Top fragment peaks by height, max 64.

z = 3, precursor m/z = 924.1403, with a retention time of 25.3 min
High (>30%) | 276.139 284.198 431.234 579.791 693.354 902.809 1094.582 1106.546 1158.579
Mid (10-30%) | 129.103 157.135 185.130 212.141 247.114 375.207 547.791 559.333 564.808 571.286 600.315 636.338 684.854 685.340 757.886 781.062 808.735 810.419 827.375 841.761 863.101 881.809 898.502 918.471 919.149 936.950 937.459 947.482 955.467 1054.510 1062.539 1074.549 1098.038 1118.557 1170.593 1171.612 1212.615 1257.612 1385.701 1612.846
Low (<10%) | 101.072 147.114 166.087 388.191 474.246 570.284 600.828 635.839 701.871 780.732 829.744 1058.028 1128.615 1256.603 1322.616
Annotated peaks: y1 at 147.11, y7 at 810.42, y8 at 947.48, y8^2 at 474.25, y10 at 1158.58, y10^2 at 579.79, y17^2 at 936.95, y19^2 at 1058.03, y20^2 at 1106.55, y21^2 at 1170.59, y22^3 at 829.74, b2 at 185.13, b3 at 284.20, b4 at 431.23, b5 at 559.33, b8 at 898.50, b10 at 1128.62, b10^2 at 564.81, b11^2 at 600.32, b12^2 at 635.84, b13 at 1385.70, b13^2 at 693.35, b15 at 1612.85, b21^2 at 1118.56, y1-H2O at 129.10, y10-CH4SO at 1094.58, y10-CH4SO^2 at 547.79, y10-NH3^2 at 571.29, y20-NH3^2 at 1098.04, b13-NH3^2 at 684.85, b20-NH3^2 at 1074.55, a2 at 157.14, precursor-CH4SO^3 at 902.81, precursor-NH3^3 at 918.47, internal VM[Oxidation] at 247.11, internal M[Oxidation]K at 276.14, internal VM[Oxidation]K at 375.21, internal PLETE at 570.28, Imm-Q at 101.07, b12^2 iso1 at 636.34, y17^2 iso1 at 937.46
Candidate peptides: {"ALVM[Oxidation]KPLETEAADQVPNHGFAM[Oxidation]QLK": "firm, 99%"}
Modifications: oxidation on M4 and oxidation on M22; Chemical formula: C121H196N32O38S2; Monoisotopic mass: 2769.3830 Da; Precursor mass error: +5.8 ppm; Share of listed intensity explained: 79%; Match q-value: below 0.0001; Order not shown by the fragments: A1-L2, L7-E8, T9-E10, Q14-V15, P16-N17, G19-A21, M22-L24

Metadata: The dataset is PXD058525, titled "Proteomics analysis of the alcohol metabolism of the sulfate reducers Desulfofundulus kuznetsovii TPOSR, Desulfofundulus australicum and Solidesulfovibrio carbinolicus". The sample: material: cells; genotype: wild type; treatment: electron donor: methanol; dose: 20 mM; medium: sulfate basal medium with cobalt and vitamin B12; time: mid-exponential phase. Digestion protease: trypsin. MS2 spectra: HCD, acquired on Orbitrap Exploris 480.